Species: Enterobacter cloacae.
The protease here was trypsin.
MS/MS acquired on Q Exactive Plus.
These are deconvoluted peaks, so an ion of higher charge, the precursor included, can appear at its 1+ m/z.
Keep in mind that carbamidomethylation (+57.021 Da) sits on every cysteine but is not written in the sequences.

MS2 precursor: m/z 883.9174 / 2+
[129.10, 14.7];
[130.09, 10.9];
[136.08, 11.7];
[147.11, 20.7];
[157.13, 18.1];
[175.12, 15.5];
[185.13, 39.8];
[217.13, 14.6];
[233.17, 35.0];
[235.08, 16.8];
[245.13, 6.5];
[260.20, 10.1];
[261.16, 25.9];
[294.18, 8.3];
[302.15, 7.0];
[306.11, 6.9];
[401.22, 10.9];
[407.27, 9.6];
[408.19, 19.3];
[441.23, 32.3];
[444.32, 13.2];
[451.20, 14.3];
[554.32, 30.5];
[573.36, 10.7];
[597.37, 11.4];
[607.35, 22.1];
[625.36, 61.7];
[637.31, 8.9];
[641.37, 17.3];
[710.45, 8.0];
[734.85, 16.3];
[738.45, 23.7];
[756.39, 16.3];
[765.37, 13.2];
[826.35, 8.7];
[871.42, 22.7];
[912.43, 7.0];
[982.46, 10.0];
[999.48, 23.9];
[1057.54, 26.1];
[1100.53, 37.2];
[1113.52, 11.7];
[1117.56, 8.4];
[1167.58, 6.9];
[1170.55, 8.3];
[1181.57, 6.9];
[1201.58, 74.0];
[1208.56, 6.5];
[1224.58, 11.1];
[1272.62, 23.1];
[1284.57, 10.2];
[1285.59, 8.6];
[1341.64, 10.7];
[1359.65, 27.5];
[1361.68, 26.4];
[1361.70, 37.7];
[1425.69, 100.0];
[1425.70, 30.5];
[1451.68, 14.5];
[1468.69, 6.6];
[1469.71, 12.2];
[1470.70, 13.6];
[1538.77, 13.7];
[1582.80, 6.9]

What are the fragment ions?
y1-H2O 129.10; y1-NH3 130.09; y1 147.11; a2 233.17; y2 260.20; b2 261.16; internal-M[Oxidation]SA 306.11; y3 407.27; b3 408.19; y5 641.37; y6 756.39; y7 871.42; y8-NH3 982.46; y8 999.48; y9 1100.53; y10 1201.58; y11 1272.62; y12-H2O 1341.64; y12 1359.65

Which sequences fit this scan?
FLM[Oxidation]SATTQDDSFFIK
How sure: firm, 99%

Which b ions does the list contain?
b2 and b3.

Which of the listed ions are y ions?
y1, y2, y3, y5, y6, y7, y8, y9, y10, y11 and y12.